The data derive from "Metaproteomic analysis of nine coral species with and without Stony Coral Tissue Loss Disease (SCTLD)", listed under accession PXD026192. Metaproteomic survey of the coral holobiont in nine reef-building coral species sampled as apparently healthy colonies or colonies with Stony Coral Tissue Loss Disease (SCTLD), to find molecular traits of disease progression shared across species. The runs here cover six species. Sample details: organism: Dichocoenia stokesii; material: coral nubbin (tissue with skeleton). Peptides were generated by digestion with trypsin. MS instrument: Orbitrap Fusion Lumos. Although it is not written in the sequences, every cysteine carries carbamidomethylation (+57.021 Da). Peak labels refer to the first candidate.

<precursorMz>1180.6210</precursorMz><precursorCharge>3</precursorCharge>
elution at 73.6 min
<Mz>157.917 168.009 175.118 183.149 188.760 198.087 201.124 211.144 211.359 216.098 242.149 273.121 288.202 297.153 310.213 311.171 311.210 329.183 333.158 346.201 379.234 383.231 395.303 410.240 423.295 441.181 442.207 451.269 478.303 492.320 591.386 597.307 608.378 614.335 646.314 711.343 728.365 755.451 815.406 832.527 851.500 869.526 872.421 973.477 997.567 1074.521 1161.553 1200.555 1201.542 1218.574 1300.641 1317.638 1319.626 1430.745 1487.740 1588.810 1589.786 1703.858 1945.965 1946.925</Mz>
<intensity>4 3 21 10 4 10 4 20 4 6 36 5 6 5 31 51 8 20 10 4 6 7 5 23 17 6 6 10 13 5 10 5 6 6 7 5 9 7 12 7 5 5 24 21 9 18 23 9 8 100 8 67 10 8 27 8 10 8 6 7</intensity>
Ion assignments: y1 = 175.118 | y2 = 288.202 | y3 = 451.269 | y4 = 614.335 | y5 = 728.365 | y6 = 815.406 | y7 = 872.421 | y8 = 973.477 | y9 = 1074.521 | y10 = 1161.553 | y11 = 1218.574 | y12 = 1317.638 | y13 = 1430.745 | y14 = 1487.740 | y15 = 1588.810 | b2 = 242.149 | b3 = 329.183 | y4-NH3 = 597.307 | y5-NH3 = 711.343 | y11-H2O = 1200.555 | y11-NH3 = 1201.542 | y12-NH3 = 1300.641 | b3-H2O = 311.171 | b4-H2O = 410.240 | b8-H2O = 832.527 | internal-PL-CO = 183.149 | internal-QS-H2O = 198.087 | internal-PL = 211.144 | internal-QS = 216.098 | internal-NTG = 273.121 | internal-VPL = 310.213 | internal-GQF = 333.158 | internal-PLVI = 423.295 | internal-PLVIGQ = 608.378
Ranking:
1. IQSVPLVIGQFLEAVDQNTGIVGSTTGSNYYIR, confident
Cleavages seen: 17 of 32
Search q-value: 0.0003
Neutral mass: 3538.841 Da
Residues whose order the peaks leave open: I1-Q2, V4-N18